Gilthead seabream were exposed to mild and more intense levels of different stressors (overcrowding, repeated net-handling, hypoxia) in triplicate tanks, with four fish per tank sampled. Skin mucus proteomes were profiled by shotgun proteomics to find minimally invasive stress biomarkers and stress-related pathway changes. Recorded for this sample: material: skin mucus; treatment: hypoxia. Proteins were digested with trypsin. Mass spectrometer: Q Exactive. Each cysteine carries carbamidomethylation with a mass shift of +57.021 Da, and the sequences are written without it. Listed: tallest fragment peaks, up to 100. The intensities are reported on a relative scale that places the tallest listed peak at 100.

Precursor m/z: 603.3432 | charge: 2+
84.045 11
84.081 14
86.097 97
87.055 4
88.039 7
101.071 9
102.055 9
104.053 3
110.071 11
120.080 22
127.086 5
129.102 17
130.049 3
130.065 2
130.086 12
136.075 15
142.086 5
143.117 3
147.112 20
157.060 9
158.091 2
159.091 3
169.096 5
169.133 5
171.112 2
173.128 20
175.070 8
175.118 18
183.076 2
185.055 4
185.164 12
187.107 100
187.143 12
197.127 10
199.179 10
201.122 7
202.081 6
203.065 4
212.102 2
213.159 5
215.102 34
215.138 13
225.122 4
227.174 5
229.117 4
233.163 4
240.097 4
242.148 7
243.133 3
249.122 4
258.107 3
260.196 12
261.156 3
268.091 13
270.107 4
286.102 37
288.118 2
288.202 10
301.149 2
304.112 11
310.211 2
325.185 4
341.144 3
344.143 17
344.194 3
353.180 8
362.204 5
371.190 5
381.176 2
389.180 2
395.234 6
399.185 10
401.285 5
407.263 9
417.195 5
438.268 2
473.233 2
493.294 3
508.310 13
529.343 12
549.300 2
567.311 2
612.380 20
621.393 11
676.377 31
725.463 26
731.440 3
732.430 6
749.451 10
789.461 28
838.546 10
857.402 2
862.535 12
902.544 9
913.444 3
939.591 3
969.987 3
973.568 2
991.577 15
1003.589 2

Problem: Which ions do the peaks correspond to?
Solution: 147.112 = y1, 260.196 = y2, 407.263 = y3, 508.310 = y4, 621.393 = y5, 749.451 = y6, 862.535 = y7, 991.577 = y8, 215.102 = b2, 344.143 = b3, 129.102 = y1-H2O, 130.086 = y1-NH3, 731.440 = y6-H2O, 732.430 = y6-NH3, 973.568 = y8-H2O, 88.039 = a1, 187.107 = a2, 344.194 = internal-LTF-H2O, 353.180 = internal-ELQ-H2O, 362.204 = internal-LTF, 371.190 = internal-ELQ, 84.045 = Imm-E-H2O, 84.081 = Imm-K-NH3, 86.097 = Imm-L/I, 101.071 = Imm-Q, 102.055 = Imm-E, 120.080 = Imm-F

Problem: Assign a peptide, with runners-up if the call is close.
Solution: DVELQLTFLK
Estimated probability: 99%

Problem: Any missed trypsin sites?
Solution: None present.

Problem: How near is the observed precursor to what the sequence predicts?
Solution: With a calculated m/z of 603.3424, the error comes to +1.2 ppm.

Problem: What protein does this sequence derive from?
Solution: Nuclear GTPase SLIP-GC-like (LOC115574915, A0A671Y5L5), residues 652 to 661.

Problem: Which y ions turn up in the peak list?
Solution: y1, y2, y3, y4, y5, y6, y7 and y8.